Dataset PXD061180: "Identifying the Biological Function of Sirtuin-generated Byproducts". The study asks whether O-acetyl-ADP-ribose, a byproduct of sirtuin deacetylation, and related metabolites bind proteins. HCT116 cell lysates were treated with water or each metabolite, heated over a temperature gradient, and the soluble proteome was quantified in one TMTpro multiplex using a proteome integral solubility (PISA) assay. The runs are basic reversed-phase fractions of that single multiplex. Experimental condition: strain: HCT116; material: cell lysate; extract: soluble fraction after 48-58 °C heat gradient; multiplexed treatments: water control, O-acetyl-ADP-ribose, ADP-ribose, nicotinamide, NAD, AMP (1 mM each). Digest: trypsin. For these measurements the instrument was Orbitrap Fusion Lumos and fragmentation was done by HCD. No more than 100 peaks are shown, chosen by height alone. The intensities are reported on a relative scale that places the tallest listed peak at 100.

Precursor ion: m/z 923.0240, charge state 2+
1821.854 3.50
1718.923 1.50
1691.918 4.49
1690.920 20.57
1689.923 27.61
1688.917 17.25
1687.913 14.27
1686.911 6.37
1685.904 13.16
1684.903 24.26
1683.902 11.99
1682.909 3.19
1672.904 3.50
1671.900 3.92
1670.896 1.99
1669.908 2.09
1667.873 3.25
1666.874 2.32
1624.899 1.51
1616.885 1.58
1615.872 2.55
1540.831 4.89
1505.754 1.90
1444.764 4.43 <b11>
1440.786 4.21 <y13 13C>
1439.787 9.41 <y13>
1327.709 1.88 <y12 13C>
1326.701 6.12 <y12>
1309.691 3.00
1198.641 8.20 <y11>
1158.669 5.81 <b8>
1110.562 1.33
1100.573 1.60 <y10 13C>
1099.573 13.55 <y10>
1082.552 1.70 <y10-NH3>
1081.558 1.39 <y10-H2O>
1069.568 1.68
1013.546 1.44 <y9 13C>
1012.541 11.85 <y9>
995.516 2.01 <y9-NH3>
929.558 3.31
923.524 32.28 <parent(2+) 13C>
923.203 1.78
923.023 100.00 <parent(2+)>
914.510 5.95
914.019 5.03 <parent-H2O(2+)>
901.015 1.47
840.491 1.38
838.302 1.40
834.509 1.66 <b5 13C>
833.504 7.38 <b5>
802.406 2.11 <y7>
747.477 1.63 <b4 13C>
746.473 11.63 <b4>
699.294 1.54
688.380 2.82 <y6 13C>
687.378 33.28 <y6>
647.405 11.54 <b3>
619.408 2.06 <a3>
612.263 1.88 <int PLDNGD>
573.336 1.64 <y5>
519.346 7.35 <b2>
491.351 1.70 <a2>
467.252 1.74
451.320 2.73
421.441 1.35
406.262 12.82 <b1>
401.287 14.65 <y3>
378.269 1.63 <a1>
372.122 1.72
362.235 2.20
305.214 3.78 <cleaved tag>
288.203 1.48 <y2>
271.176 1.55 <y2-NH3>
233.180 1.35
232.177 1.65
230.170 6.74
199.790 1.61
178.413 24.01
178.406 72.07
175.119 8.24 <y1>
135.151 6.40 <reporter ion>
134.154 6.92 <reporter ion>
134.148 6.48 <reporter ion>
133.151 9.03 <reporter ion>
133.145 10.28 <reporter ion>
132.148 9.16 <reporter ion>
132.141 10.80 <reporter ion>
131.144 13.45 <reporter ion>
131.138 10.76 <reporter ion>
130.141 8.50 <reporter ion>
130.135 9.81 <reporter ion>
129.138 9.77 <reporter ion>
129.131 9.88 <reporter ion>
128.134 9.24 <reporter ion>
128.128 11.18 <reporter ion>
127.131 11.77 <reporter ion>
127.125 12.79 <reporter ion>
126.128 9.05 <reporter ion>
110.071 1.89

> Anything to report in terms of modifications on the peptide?
Yes, record a TMTpro tag on the N-terminus.

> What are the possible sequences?
[TMTpro]-TLQVSPLDNGDLIR
How sure: 99%

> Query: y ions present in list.
y1, y2, y3, y5, y6, y7, y9, y10, y11, y12 and y13.

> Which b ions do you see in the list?
b1, b2, b3, b4, b5, b8 and b11.

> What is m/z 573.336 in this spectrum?
The ion at m/z 573.336 is y5, corresponding to the last 5 residues (GDLIR), charge 1+.